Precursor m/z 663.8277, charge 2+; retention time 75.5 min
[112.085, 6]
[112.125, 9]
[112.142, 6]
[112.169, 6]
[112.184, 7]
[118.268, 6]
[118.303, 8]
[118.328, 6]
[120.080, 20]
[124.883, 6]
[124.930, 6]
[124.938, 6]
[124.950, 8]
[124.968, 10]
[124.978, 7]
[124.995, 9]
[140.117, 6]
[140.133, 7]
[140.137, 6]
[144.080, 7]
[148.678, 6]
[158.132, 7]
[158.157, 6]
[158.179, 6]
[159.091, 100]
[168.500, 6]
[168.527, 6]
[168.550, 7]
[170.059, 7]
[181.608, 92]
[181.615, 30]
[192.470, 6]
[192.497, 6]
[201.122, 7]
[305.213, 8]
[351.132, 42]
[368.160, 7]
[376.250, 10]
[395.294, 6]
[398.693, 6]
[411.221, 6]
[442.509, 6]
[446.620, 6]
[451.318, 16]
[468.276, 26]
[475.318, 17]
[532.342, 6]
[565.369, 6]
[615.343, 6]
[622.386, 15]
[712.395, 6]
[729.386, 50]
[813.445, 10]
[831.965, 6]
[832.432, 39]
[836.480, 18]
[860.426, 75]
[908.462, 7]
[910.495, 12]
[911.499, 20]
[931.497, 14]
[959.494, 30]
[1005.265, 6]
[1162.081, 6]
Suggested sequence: [TMTpro]-YFGGMVWY [strong, 95%]
Precursor error: -2.3 ppm; Matched intensity: 40%; Species: Homo sapiens; Neutral mass: 1325.641 Da; Order taken from the database: W7-Y8
Labelled peaks: F immonium = 120.080 | W immonium = 159.091 | intact tag = 305.213 | y2 = 368.160 | b1 = 468.276 | b2 = 615.343 | b4 = 729.386 | a5 = 832.432 | b5 = 860.426 | a6 = 931.497 | b6 = 959.494

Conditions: Sample: Homo sapiens. The sample: material: Merkel cell carcinoma cells. The sample was digested using trypsin. Fragment spectra were generated by HCD and measured on Orbitrap Eclipse.